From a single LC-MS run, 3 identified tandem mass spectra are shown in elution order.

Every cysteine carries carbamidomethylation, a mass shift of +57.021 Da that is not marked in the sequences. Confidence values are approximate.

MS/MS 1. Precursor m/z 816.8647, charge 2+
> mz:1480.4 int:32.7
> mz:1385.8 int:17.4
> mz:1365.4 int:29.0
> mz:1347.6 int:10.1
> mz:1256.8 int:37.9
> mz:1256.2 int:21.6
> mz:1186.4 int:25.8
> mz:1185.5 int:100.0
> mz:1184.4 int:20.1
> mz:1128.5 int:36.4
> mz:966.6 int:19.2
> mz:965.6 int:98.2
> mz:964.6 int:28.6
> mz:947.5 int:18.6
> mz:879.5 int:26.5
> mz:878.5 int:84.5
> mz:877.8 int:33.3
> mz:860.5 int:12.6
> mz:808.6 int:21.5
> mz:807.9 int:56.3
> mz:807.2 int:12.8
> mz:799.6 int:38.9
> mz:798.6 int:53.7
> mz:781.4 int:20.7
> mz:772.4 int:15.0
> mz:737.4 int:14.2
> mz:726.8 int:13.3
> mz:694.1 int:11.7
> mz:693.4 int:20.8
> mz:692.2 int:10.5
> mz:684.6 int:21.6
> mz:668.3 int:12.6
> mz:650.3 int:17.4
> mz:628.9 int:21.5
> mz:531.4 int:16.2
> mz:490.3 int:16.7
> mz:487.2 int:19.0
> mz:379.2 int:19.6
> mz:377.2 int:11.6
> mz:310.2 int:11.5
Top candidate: SCEAGYSPSYK(+6)EDK(+6)
Assignment confidence: very strong, 99%
Formula: C56[13C]12H101N17O27S | Calculated monoisotopic mass: 1631.7176 Da | Observed mass: 1631.715 Da | Residues the ladder does not order: S1-C2, K11-E12
Fragment matches: 377.2 [b3], 379.2 [y3-H2O], 487.2 [b5-H2O], 531.4 [y4], 628.9 [y11²⁺], 650.3 [b6-H2O], 668.3 [b6], 693.4 [y12²⁺], 694.1 [y5], 781.4 [y6], 807.9 [precursor-H2O²⁺], 860.5 [y7-H2O], 878.5 [y7], 879.5 [y7 13C], 947.5 [y8-H2O], 965.6 [y8], 966.6 [y8 13C], 1128.5 [y9], 1185.5 [y10], 1186.4 [y10 13C], 1256.8 [y11], 1347.6 [b12-H2O], 1365.4 [b12], 1385.8 [y12], 1480.4 [b13]

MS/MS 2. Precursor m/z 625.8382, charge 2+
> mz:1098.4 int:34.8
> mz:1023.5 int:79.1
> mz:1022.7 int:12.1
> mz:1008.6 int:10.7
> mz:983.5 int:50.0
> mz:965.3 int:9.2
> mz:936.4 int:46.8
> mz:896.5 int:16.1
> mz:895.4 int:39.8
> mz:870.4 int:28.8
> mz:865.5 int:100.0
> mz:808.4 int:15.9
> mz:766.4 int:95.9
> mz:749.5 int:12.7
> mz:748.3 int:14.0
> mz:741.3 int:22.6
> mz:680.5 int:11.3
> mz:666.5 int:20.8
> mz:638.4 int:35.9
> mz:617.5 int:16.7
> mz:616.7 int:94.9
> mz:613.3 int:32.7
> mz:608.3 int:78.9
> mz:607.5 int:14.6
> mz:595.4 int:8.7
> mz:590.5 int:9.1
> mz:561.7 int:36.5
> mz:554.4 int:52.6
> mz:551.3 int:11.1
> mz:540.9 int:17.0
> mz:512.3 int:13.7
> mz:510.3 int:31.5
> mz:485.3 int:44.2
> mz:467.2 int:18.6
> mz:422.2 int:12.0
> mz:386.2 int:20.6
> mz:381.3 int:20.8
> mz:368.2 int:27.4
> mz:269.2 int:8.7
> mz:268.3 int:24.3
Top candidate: GAVSAVQQELDK(+6)
Assignment confidence: very strong, 99%
Formula: C46[13C]6H89N15O20 | Calculated monoisotopic mass: 1249.6610 Da | Observed mass: 1249.662 Da | Residues the ladder does not order: G1-A2
Fragment matches: 268.3 [y2], 368.2 [b5-H2O], 381.3 [y3], 386.2 [b5], 467.2 [b6-H2O], 485.3 [b6], 510.3 [y4], 512.3 [y9²⁺], 561.7 [y10²⁺], 613.3 [b7], 616.7 [precursor-H2O²⁺], 638.4 [y5], 741.3 [b8], 748.3 [y6-H2O], 766.4 [y6], 865.5 [y7], 870.4 [b9], 936.4 [y8], 983.5 [b10], 1023.5 [y9], 1098.4 [b11]

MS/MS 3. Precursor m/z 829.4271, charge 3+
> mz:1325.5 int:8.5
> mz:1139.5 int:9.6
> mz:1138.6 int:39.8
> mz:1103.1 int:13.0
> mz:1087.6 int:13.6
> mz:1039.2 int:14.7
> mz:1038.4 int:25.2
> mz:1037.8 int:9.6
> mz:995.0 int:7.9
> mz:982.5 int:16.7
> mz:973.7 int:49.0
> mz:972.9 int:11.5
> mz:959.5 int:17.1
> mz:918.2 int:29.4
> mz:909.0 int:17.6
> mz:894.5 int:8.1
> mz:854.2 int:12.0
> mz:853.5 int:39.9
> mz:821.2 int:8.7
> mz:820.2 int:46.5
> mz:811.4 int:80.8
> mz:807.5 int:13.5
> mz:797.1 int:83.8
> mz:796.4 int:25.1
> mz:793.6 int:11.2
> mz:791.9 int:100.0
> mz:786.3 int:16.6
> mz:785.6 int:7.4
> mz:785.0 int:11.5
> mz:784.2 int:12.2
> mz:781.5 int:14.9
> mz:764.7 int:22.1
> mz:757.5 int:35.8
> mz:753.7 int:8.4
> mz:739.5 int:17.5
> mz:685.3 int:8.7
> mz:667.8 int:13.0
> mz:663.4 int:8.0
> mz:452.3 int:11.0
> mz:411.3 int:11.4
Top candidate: LPAELQELPGLTHQYWSAPSDK(+6)
Assignment confidence: very strong, 99%
Formula: C107[13C]6H170N28O35 | Calculated monoisotopic mass: 2485.2585 Da | Observed mass: 2485.259 Da | Residues the ladder does not order: L5-Q6, P9-L11, T12-H13, W16-A18, P19-K22
Fragment matches: 411.3 [b4], 452.3 [y4], 663.4 [y11²⁺], 739.5 [y13-H2O²⁺], 764.7 [b14²⁺], 781.5 [b7], 791.9 [y21³⁺], 796.4 [y7], 797.1 [y14²⁺], 853.5 [y15²⁺], 894.5 [b8], 909.0 [y16-H2O²⁺], 918.2 [y16²⁺], 959.5 [y8], 982.5 [b17²⁺ or y17²⁺], 1038.4 [y18²⁺], 1087.6 [y9], 1103.1 [y19²⁺], 1138.6 [y20²⁺], 1325.5 [y11]

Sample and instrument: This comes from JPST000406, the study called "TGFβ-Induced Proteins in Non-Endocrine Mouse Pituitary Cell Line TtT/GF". The biological source of the sample is Mus musculus. Recorded for this sample: strain: TtT/GF; material: cultured cells; silac mix: vehicle (light) and SB431542 TGFβ receptor I inhibitor (heavy); fraction: fraction 4. Peptides were generated by digestion with trypsin. The instrument used was LTQ Orbitrap. MS2 resolution: low (0.5 m/z tolerance).